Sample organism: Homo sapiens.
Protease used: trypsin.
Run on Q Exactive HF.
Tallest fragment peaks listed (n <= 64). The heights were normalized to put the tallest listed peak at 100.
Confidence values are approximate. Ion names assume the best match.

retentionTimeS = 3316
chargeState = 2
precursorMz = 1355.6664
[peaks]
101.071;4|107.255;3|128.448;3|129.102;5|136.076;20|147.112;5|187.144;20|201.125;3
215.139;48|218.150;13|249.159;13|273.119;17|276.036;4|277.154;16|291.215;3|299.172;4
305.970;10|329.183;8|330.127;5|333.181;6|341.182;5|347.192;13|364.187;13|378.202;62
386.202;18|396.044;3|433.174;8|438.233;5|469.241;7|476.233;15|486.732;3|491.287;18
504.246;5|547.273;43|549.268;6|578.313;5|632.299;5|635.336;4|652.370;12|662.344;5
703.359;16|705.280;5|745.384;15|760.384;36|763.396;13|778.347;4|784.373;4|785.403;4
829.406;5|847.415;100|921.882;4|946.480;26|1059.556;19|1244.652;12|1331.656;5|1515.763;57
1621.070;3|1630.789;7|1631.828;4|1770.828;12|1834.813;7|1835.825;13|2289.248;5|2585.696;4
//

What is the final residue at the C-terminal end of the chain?
That is lysine (K).

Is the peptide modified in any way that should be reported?
Yep: oxidation on M10.

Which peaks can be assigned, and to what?
- Imm-Q, 101.071
- y1-H2O, 129.102
- Imm-Y, 136.076
- y1, 147.112
- a2, 187.144
- y2-NH3, 201.125
- b2, 215.139
- y2, 218.150
- internal-IY-CO, 249.159
- internal-SGQ, 273.119
- internal-IY, 277.154
- internal-GQI, 299.172
- y3-H2O, 329.183
- internal-AEE, 330.127
- y3, 347.192
- internal-YIS, 364.187
- b3, 378.202
- internal-ISGQ, 386.202
- internal-IGM[+15.9949]D, 433.174
- y4, 476.233
- b4, 491.287
- y5, 547.273
- b5, 578.313
- b6, 635.336
- y7, 703.359
- b7-H2O, 745.384
- y8, 760.384
- b7, 763.396
- y9-H2O, 829.406
- y9, 847.415
- y10, 946.480
- y11, 1059.556
- y13, 1244.652
- y16, 1515.763
- y17, 1630.789

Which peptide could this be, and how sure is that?
TIYISGQIGM[+15.9949]DPSSGQLVSGGVAEEAK, 99%

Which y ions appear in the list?
y1, y2, y3, y4, y5, y7, y8, y9, y10, y11, y13, y16 and y17.

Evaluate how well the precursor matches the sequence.
Error +0.6 ppm vs. calculated m/z 1355.6656.